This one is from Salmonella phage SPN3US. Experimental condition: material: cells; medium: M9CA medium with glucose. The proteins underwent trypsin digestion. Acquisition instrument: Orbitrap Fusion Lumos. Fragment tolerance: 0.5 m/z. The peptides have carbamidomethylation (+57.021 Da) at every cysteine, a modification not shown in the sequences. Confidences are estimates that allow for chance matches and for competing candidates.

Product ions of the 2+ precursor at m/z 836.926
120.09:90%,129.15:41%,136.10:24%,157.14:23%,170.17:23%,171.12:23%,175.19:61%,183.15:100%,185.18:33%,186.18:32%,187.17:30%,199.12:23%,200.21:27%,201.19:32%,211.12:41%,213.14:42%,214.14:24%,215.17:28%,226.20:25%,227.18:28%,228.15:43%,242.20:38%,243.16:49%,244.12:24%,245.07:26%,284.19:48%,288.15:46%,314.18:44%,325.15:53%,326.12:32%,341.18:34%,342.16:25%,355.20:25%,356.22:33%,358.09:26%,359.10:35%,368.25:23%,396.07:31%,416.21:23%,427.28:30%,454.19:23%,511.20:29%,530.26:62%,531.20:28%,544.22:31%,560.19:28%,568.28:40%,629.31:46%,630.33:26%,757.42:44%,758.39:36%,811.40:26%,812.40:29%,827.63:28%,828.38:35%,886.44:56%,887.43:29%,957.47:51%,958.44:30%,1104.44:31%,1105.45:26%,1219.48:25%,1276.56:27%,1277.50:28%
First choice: PINAGDFAEQVDQIR (90%)
Formula: C72H113N21O25
Bonds covered: 10 of 14
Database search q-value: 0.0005
Cleavage: one end was not made by the enzyme
Residues whose order the peaks leave open: P1-I2, G5-D6, E9-Q10, V11-D12
Annotated peaks: Imm-F at 120.09 | y1-H2O at 157.14 | y1 at 175.19 | a2 at 183.15 | b2 at 211.12 | y2 at 288.15 | b3 at 325.15 | a4 at 368.25 | b4 at 396.07 | y3 at 416.21 | b6 at 568.28 | y5 at 630.33 | y7 at 887.43 | y8 at 958.44 | y11 at 1277.50